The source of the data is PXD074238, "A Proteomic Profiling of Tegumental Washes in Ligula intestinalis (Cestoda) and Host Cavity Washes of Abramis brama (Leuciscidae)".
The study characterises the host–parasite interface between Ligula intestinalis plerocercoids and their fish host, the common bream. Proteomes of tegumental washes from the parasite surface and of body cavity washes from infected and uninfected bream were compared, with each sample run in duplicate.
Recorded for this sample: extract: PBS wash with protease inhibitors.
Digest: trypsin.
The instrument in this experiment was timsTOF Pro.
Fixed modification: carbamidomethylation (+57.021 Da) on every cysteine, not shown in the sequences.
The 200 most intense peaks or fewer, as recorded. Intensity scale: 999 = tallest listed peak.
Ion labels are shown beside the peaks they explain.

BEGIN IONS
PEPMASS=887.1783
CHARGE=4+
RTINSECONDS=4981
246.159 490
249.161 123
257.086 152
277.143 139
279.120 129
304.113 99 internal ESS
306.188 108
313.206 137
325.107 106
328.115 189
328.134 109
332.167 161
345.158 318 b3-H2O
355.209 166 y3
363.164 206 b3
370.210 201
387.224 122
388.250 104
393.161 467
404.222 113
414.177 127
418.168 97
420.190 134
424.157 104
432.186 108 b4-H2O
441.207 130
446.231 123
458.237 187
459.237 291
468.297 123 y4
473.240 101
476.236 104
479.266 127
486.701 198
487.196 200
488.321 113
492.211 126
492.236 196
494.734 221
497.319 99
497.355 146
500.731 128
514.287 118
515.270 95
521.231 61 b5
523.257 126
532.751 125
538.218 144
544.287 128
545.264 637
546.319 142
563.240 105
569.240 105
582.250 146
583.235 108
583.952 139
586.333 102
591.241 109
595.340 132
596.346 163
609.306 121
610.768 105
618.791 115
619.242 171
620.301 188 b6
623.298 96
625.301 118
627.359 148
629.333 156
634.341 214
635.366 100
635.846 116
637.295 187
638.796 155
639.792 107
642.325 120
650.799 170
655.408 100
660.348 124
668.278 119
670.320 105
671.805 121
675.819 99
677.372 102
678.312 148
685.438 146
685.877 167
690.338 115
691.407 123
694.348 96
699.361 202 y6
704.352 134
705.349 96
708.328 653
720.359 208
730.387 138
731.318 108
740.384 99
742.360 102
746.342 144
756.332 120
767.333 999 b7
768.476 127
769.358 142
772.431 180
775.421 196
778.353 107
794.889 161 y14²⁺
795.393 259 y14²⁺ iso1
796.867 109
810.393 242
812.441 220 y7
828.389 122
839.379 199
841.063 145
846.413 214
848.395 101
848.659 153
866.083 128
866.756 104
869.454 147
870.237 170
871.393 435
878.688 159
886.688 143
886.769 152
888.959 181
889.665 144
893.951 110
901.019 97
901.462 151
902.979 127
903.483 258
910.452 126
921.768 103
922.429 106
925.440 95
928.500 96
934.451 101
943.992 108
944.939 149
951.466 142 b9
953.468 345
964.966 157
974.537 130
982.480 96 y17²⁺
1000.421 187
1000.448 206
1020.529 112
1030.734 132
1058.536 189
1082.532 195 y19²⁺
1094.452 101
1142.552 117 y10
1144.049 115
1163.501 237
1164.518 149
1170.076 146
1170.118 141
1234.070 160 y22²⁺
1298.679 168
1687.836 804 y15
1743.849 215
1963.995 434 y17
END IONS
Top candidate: FQSSAVM[Oxidation]ALQESSEAYLVGLFEDTNLCAIHAK
Assignment confidence: 90%
Chemical formula: C155H241N39O52S2 | Theoretical neutral mass: 3544.6854 Da | Error: -0.4 ppm | Matched intensity: 19% | Measured neutral mass: 3544.684 Da | Stretches of unproven order: F1-S3, S4-A5, A8-L9, E11-S13, E14-A15, Y16-L17, G19-E22, D23-N25, C27-A28, H30-K32